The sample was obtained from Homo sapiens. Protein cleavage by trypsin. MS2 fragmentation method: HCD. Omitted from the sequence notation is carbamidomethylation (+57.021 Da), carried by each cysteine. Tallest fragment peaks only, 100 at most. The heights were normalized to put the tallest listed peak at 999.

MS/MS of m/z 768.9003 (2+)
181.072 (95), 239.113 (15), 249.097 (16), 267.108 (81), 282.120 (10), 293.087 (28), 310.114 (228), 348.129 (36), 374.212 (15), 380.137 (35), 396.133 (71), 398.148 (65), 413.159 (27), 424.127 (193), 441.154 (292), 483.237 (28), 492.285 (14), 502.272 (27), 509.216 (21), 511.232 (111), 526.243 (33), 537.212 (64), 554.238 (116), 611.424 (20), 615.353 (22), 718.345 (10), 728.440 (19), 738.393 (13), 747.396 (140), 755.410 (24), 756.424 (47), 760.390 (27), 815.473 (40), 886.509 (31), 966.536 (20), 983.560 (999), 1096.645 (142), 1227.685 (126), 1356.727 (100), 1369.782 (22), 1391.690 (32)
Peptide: [Carbamyl]-HEMLPASLIQAQR
Conf.: 0.99
Chemical formula: C65H109N21O20S
Monoisotopic mass: 1535.7878 Da
Mass error: -1.2 ppm
Matched intensity: 69%
Bond coverage: 10 of 12
Source protein: 6-phosphogluconate dehydrogenase, decarboxylating (PGD, P52209)
Protein positions: 435-447
Observed mass: 1535.786 Da
Marked peaks: y3 374.212, y4 502.272, y5 615.353, y6 728.440, y7 815.473, y8 886.509, y9 983.560, y9²⁺ 492.285, y10 1096.645, y11 1227.685, y12 1356.727, b1 181.072, b2 310.114, b3 441.154, b4 554.238, y9-NH3 966.536, a2 282.120, a3 413.159, a4 526.243, p-NH3²⁺ 760.390